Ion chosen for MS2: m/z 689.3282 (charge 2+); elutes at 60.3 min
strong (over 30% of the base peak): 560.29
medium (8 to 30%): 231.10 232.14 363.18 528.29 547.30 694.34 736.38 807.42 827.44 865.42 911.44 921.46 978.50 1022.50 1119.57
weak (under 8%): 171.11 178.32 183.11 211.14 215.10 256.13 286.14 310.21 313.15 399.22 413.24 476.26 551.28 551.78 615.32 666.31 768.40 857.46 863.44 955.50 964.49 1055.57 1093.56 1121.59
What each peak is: 232.14: y(2) +GR, 363.18: y(3) +M, 476.26: y(4) +L, 547.30: y(5) +A, 694.34: y(6) +M(+15.99), 807.42: y(7) +L, 921.46: y(8) +N, 1022.50: y(9) +T, 1119.57: y(10) +P, 560.29: y(10)(2+), 1055.57: y(10)-CH4SO, 528.29: y(10)-CH4SO(2+), 551.28: y(10)-H2O(2+), 551.78: y(10)-NH3(2+), 666.31: b(6)-H2O, 231.10: a(2), 313.15: PTN internal
Peptide candidates:
  EEPTNLM(+15.99)ALMGR [very strong]
Modified residues: oxidation on M7
Elemental formula: C56H96N16O20S2
Calculated mass: 1376.6428 Da
Mass error: -0.7 ppm
Share of listed intensity explained: 60%
Bonds covered: 9 of 11
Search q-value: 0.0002
Neutral mass: 1376.642 Da
Order not shown by the fragments: G11-R12

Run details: The study covers Yarrowia lipolytica and Rhodotorula toruloides. Conditions of this sample: strain: IFO0880; material: cells; method: label-free data-dependent acquisition, Orbitrap Fusion Lumos. For digestion, trypsin was used. For these spectra the fragmentation method was HCD.